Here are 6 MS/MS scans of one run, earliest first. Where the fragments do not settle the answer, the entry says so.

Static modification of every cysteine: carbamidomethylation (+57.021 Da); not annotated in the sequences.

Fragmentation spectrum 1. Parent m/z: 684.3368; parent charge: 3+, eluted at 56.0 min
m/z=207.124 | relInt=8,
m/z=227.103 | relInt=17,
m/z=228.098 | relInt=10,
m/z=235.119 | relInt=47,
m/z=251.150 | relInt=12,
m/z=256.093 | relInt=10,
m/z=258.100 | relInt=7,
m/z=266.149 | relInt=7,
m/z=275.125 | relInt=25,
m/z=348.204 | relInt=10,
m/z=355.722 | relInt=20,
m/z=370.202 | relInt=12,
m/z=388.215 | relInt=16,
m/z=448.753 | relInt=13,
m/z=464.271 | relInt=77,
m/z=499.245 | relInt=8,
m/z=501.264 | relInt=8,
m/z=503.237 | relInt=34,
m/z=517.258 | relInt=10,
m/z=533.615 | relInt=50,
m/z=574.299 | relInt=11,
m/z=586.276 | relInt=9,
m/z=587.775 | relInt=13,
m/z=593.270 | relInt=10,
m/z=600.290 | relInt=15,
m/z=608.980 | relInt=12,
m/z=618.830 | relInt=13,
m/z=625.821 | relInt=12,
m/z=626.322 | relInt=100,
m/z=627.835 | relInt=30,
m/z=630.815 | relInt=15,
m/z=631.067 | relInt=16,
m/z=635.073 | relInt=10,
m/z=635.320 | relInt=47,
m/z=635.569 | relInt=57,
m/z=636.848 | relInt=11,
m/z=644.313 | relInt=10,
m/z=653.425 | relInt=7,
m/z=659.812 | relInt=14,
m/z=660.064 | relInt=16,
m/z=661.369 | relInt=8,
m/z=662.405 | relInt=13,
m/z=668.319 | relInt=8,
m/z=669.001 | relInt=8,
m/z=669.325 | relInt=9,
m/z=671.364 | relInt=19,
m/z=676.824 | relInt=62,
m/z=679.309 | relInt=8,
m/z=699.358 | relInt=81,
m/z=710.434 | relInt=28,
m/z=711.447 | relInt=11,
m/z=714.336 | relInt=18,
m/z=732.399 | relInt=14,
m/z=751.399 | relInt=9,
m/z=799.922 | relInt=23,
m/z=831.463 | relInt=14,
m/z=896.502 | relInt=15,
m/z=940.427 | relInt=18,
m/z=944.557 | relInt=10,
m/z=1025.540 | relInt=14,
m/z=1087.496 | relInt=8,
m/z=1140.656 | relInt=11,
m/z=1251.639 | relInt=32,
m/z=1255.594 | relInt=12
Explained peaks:
- y6, 662.405
- y10, 1087.496
- y12 +PA, 1255.594
- y13++ +P, 676.824
- b2 +HH, 275.125
- b4 +LD, 503.237
- b5 +P, 600.290
- b6 +V, 699.358
- y13-H3PO4++, 627.835
- b3-H2O, 370.202
- a6, 671.364
- internal PPA, 266.149
Proposed peptide: HHLDPVPPAGNSS(ph)PTEALK(+4) [likely]; alternatively HHLDPVPPAGNS(ph)SPTEALK(+4) [unlikely]

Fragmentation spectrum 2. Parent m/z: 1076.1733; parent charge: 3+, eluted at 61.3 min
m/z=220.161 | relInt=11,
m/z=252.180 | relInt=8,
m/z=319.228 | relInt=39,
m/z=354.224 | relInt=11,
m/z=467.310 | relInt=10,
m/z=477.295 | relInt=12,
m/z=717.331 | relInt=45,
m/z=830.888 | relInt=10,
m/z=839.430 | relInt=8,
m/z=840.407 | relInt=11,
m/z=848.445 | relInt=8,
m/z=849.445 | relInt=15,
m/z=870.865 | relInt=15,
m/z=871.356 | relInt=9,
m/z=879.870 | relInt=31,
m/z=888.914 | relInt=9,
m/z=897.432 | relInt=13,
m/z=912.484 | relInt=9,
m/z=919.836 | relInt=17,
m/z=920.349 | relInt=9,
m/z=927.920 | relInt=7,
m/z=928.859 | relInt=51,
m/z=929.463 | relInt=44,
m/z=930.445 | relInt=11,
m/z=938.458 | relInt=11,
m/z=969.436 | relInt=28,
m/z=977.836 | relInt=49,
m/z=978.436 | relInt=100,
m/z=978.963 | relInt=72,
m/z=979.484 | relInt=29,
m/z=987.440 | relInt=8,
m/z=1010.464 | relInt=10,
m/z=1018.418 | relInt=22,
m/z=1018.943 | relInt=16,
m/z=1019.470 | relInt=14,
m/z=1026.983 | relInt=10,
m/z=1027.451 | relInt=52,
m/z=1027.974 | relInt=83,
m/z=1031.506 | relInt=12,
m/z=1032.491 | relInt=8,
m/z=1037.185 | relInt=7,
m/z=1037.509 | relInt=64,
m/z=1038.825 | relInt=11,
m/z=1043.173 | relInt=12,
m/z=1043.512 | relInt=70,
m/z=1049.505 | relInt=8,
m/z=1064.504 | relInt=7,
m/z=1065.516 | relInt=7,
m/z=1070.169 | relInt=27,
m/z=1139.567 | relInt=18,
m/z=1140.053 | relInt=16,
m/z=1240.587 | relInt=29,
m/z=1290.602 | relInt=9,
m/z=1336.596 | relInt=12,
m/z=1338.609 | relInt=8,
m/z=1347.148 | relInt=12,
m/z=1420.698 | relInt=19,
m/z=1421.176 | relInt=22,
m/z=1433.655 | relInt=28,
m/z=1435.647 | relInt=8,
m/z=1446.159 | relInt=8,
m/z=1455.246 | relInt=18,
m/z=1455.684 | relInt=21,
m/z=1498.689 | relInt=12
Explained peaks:
- y3 +PAK(+4), 319.228
- y5 +GT, 477.295
- y13, 1336.596
- y14 +P, 1433.655
- y14++, 717.331
- y23++, 1139.567
- y25++ +SD, 1240.587
- y27++ +NV, 1347.148
- y28++ +F, 1420.698
- b2 +K(+4)S, 220.161
- b17++, 897.432
- y27-NH3++, 1338.609
- y30-H3PO4++, 1498.689
- b17-H3PO4++, 848.445
- b17-NH3++, 888.914
- prec-H3PO4+++, 1043.512
- prec-H2O+++, 1070.169
Proposed peptide: K(+4)SS(ph)FNVSDVAR(+6)PEAAGSPPEEGGCTEGTPAK(+4) [possible]; alternatively K(+4)S(ph)SFNVSDVAR(+6)PEAAGSPPEEGGCTEGTPAK(+4) [unlikely]

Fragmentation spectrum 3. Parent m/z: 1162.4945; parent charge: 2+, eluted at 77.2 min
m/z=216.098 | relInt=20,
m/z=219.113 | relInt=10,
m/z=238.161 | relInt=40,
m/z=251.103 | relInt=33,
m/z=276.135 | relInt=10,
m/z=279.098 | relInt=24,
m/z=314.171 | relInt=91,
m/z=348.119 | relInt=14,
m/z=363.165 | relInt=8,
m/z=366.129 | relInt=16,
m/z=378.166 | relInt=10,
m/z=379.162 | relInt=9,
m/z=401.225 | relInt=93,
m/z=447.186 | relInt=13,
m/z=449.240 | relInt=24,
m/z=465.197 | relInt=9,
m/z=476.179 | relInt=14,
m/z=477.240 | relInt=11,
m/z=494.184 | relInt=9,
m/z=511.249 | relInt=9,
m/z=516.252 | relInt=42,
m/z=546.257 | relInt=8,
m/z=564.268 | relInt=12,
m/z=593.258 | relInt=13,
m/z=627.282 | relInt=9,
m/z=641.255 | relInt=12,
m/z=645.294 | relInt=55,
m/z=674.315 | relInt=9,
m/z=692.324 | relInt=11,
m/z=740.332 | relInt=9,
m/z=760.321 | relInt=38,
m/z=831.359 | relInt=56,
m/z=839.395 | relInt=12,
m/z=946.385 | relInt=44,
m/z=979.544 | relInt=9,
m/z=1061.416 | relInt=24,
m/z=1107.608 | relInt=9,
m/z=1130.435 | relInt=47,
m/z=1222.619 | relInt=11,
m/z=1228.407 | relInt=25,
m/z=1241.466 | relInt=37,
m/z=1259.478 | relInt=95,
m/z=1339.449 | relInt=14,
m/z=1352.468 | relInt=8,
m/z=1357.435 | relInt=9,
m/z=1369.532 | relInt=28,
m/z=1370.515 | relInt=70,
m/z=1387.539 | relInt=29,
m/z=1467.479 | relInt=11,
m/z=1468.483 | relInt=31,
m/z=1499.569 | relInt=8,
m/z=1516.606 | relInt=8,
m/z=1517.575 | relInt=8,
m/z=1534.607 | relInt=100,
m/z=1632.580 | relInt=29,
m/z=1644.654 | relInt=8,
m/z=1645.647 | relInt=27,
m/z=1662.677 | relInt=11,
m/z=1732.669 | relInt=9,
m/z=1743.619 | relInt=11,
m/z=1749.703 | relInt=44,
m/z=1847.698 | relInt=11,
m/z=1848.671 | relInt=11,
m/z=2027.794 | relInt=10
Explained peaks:
- y10, 979.544
- y12 +GA, 1107.608
- y13 +D, 1222.619
- b2 +AF, 219.113
- b7-H3PO4, 760.321
- b20-H2O, 2027.794
Proposed peptide: AFVEDS(ph)EDEDGAGEGGSSLLQK(+4) [possible]

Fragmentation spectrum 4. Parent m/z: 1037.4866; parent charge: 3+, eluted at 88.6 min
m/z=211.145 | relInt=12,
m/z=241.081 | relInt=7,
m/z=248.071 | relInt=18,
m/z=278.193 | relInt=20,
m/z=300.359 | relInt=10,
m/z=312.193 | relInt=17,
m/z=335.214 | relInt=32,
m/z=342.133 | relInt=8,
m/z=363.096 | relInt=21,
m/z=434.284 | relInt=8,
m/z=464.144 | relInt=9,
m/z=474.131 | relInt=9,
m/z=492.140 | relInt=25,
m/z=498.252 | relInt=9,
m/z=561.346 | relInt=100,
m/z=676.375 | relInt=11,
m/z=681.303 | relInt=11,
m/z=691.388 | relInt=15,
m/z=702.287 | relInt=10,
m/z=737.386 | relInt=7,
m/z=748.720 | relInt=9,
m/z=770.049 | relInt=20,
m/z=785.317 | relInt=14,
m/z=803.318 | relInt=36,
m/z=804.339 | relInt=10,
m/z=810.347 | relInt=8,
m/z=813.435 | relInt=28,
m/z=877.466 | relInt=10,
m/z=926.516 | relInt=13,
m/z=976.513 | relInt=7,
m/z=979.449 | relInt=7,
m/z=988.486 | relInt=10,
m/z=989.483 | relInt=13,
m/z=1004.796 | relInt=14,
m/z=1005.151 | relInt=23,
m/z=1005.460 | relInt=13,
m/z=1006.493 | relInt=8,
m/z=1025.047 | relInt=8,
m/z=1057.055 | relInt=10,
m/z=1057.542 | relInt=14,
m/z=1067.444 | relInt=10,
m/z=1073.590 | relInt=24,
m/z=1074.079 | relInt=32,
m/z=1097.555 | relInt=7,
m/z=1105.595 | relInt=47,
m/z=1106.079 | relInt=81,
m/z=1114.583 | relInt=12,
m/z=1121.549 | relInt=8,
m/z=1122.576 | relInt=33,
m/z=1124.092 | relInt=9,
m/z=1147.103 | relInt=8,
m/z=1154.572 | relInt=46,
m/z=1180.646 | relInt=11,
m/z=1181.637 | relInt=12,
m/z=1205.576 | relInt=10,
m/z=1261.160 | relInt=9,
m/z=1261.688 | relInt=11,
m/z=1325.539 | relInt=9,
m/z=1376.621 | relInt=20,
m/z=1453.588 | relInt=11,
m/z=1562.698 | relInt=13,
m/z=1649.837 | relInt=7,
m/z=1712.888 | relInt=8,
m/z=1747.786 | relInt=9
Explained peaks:
- y2 +PR(+6), 278.193
- y5 +PVS, 561.346
- y6 +D, 676.375
- y7 +H, 813.435
- y8 +I, 926.516
- y20++, 1154.572
- b2 +SC, 248.071
- b3 +D, 363.096
- b4 +E, 492.140
- b6 +PL, 702.287
- b7 +T, 803.318
- y19-H3PO4++, 1057.055
- y20-H3PO4++, 1105.595
- y20-CH4SO++, 1122.576
- y23-H3PO4++, 1261.160
- b4-H2O, 474.131
- b7-H2O, 785.317
- a4, 464.144
- internal PLT, 312.193
- internal DEP, 342.133
Proposed peptide: SCDEPLTPPPHS(ph)PTSM(ox)LQLIHDPVSPR(+6) [likely]; alternatively SCDEPLTPPPHSPTS(ph)M(ox)LQLIHDPVSPR(+6) [unlikely]

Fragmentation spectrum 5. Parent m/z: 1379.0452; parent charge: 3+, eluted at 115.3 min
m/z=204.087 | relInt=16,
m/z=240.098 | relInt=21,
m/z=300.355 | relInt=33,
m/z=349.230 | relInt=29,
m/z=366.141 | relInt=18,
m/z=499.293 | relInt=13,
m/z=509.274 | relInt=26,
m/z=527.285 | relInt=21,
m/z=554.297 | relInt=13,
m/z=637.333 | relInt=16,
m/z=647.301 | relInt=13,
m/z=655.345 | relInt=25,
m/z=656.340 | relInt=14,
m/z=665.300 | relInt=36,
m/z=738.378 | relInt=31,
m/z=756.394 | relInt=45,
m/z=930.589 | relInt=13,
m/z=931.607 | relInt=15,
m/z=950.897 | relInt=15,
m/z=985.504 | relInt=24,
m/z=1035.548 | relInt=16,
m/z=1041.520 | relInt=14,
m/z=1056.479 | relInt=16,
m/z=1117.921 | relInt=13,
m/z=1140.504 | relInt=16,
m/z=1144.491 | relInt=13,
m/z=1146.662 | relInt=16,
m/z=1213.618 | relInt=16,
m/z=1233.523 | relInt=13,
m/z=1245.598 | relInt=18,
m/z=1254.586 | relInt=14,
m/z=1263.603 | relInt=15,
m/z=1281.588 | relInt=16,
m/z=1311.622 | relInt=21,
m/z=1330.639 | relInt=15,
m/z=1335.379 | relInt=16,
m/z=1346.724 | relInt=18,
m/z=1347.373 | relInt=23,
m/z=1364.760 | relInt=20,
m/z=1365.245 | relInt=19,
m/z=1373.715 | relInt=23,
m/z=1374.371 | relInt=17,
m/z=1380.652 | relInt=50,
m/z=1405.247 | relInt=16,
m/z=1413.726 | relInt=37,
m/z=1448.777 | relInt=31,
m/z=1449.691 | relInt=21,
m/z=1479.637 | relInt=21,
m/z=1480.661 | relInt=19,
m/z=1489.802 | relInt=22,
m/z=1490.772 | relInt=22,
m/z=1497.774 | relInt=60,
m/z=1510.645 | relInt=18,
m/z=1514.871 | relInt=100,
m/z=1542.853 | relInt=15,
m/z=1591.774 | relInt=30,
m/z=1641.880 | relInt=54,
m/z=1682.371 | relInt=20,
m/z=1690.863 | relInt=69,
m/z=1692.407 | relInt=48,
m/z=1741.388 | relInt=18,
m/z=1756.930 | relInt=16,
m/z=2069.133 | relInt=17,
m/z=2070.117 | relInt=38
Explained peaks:
- y3 +PAR(+6), 349.230
- y8, 930.589
- y10 +TD, 1146.662
- y14, 1514.871
- y19, 2069.133
- b6, 527.285
- b7 +Q, 655.345
- b8 +T, 756.394
- b11 +PTS, 1041.520
- b6-H2O, 509.274
- b7-H2O, 637.333
- b8-H2O, 738.378
- a6, 499.293
- internal PASGLQ, 554.297
Proposed peptide: TPASGLQTPTSTPAPGSATR(+6)T(ph)PLTQDPASITDNLLQLPAR(+6) [unlikely]; alternatively TPASGLQTPTSTPAPGS(ph)ATR(+6)TPLTQDPASITDNLLQLPAR(+6) [unlikely]; alternatively TPASGLQTPTST(ph)PAPGSATR(+6)TPLTQDPASITDNLLQLPAR(+6) [unlikely]; alternatively TPASGLQTPTSTPAPGSAT(ph)R(+6)TPLTQDPASITDNLLQLPAR(+6) [unlikely]

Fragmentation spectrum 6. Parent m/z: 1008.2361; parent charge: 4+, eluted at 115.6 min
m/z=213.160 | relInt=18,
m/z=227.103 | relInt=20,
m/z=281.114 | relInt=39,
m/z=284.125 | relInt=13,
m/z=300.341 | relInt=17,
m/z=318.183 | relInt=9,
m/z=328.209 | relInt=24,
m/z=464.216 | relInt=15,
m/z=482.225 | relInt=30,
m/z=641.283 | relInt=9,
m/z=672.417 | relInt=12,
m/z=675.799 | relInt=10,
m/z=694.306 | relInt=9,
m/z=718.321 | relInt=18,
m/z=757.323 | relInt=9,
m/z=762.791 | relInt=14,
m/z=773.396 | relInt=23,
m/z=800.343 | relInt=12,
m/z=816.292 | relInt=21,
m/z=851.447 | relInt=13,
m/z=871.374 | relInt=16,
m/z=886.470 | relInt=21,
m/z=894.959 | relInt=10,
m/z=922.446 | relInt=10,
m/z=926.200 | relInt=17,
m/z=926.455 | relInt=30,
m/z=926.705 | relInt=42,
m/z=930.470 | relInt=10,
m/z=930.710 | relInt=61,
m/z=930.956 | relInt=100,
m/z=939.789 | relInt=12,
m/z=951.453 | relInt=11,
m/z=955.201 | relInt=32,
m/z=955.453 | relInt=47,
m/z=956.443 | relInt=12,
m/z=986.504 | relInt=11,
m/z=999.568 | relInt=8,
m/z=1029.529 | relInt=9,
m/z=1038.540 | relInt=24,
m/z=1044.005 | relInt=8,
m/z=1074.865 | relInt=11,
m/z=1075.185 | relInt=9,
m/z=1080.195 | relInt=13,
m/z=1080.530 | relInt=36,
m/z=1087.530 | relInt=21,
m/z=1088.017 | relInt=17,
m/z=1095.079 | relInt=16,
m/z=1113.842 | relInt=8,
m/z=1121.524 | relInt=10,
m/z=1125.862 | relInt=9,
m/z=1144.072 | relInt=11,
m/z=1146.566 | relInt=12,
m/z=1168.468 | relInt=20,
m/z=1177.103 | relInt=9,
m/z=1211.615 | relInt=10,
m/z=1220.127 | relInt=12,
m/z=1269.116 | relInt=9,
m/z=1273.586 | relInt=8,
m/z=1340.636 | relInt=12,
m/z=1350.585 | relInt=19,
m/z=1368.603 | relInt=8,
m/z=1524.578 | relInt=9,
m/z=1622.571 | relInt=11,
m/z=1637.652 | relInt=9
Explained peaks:
- y2 +FR(+6), 328.209
- y7, 871.374
- y9 +HL, 1121.524
- y18++, 1044.005
- y19++ +S, 1087.530
- y20++ +L, 1144.072
- y22++ +SY, 1269.116
- y35++++, 955.201
- b2 +LV, 213.160
- b11, 1080.530
- y7-H3PO4, 773.396
- y8-H3PO4, 886.470
- y15-H3PO4++, 851.447
- y16-H3PO4++, 894.959
- y19-H3PO4++, 1038.540
- y20-H3PO4++, 1095.079
- y22-H3PO4++, 1220.127
- internal PEG, 284.125
- y35++++ isotope, 955.453
Proposed peptide: LVPEGPTPDSSEGNLSYLSSLSHLNNLSHLTTSSS(ph)FR(+6) [possible]; alternatively LVPEGPTPDSSEGNLSYLSSLSHLNNLSHLTTS(ph)SSFR(+6) [unlikely]; alternatively LVPEGPTPDSSEGNLSYLSSLSHLNNLSHLTTSS(ph)SFR(+6) [unlikely]; alternatively LVPEGPTPDSSEGNLSYLSSLSHLNNLSHLT(ph)TSSSFR(+6) [unlikely]

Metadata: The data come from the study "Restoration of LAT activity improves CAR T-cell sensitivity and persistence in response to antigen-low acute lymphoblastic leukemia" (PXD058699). Organism: Homo sapiens. Experimental condition: strain: Jurkat (CD22BBz CAR clone) co-incubated with NALM6; material: cells; time: 15 min co-incubation; extract: phosphopeptides (TiO2 and Fe-NTA enrichment); fraction: high pH fraction 6. Cleaved with trypsin. Fragmentation: HCD; instrument: Q Exactive HF-X.